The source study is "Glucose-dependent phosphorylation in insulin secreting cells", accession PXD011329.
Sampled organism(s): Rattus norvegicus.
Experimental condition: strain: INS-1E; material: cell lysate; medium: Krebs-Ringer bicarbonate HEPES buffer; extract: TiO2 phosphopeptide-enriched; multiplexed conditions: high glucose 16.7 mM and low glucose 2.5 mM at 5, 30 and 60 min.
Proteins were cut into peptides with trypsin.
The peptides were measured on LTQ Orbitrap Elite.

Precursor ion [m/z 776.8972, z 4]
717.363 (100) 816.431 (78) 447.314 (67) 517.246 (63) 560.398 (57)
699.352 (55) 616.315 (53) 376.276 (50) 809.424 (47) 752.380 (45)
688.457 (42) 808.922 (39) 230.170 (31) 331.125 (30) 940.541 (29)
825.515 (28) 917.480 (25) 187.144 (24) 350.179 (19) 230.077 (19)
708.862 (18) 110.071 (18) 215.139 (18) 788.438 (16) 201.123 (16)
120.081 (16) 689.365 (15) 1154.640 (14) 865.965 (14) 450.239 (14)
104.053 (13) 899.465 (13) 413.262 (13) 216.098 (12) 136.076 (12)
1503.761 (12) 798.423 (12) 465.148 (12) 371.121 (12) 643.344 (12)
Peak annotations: y1 = 376.276, y2 = 447.314, y3 = 560.398, y4 = 688.457, y5 = 825.515, y5^2+ = 413.262, y6 = 940.541, y8 = 1154.640, y9^2+ = 643.344, y10^2+ = 708.862, y11 = 1503.761, y11^2+ = 752.380, y12^2+ = 808.922, b3 = 517.246, b4 = 616.315, b5 = 717.363, b6 = 816.431, b7 = 917.480, b5-H2O = 699.352, b6-H2O = 798.423, b7-H2O = 899.465, a5 = 689.365, a6 = 788.438, int. TI-CO = 187.144, int. VT = 201.123, int. TI = 215.139, int. TN = 216.098, int. ND = 230.077, int. TND = 331.125, int. SMMD = 465.148, M immonium = 104.053, H immonium = 110.071, cleaved tag = 230.170, y12^2+ isotope = 809.424
Candidates, best first: {"[TMT6plex]-DGDVTVTNDGATILSMMDVDHQIAK[TMT6plex]": "very strong"}
PTMs: a TMT 6/10/11-plex tag on the N-terminus and a TMT 6/10/11-plex tag on K25
Chemical formula: C125[13C]8H220N32[15N]2O46S2
Calculated mass: 3103.5571 Da
Precursor mass error: +0.8 ppm
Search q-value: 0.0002
Organism: Rattus norvegicus
Measured neutral mass: 3103.560 Da
Order not fixed by the main ion series: D1-D3, N8-I13, D18-V19